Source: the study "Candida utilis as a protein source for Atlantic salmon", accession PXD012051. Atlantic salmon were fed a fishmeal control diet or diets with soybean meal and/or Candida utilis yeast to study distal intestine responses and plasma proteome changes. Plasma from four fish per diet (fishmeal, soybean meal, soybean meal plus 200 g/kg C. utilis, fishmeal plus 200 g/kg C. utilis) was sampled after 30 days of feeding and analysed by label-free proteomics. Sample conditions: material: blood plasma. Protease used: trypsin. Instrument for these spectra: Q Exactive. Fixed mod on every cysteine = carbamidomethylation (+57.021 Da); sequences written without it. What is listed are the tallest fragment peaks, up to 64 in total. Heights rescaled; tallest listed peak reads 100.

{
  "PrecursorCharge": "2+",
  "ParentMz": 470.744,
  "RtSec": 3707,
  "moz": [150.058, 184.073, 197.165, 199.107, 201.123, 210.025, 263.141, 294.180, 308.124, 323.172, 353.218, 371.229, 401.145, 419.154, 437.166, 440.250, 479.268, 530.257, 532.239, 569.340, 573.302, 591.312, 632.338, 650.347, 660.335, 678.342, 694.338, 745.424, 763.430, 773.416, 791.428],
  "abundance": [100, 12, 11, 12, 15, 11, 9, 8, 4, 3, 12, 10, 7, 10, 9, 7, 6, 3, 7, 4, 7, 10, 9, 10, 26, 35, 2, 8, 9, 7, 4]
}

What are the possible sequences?
KLEYGSIM
Chance of being right: 0.95
Competing matches: none

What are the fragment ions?
150.058 = y1 | 201.123 = int(SI) | 263.141 = y2 | 308.124 = int(YGS) | 353.218 = b3-H2O | 371.229 = b3 | 437.166 = int(EYGS) | 573.302 = b5-H2O | 591.312 = b5 | 650.347 = a6 | 660.335 = b6-H2O | 678.342 = b6 | 763.430 = a7 | 773.416 = b7-H2O | 791.428 = b7

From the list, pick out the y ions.
y1 and y2.

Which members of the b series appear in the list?
b3, b5, b6 and b7.

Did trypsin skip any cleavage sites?
The peptide has 1, after K1.

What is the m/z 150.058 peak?
m/z 150.058: y1, the last residue (M), charge 1+.